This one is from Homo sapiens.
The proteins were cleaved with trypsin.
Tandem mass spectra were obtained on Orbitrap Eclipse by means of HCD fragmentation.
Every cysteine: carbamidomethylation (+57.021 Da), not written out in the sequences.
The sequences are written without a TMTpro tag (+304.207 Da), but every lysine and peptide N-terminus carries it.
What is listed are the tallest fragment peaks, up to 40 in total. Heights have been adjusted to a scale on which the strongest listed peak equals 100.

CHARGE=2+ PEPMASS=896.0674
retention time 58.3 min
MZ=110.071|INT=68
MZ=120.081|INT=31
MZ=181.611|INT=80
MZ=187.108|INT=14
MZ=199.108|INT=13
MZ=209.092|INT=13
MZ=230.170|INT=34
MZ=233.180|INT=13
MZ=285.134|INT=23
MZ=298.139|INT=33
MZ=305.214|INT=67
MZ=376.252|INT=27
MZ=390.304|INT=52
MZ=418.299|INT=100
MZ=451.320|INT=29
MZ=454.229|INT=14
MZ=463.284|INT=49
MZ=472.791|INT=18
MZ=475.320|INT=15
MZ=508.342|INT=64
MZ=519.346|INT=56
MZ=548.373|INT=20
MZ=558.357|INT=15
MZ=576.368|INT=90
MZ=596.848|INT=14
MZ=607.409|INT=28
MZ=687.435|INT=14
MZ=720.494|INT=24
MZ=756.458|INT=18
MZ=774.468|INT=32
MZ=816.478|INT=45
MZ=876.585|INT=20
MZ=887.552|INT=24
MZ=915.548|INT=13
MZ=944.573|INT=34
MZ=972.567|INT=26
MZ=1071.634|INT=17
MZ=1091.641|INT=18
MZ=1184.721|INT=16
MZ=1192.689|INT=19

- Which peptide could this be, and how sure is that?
  ITPAEVGVLVGK (high)

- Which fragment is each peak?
  418.30 (b1); 305.21 (tag ion); 508.34 (y2); 519.35 (b2); 390.30 (a1); 816.48 (b5); 944.57 (a7); 298.14 (int(PAE)); 451.32 (y1); 607.41 (y3); 972.57 (b7); 887.55 (parent-NH3 2+); 720.49 (y4); 876.59 (y6); 1071.63 (b8); 1184.72 (b9); 454.23 (int(PAEVG)); 687.44 (b4); 199.11 (int(TP)); 915.55 (b6)

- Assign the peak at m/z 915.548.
  Ion: b6. m/z: 915.548. Corresponds to the first 6 residues (ITPAEV), charge 1+.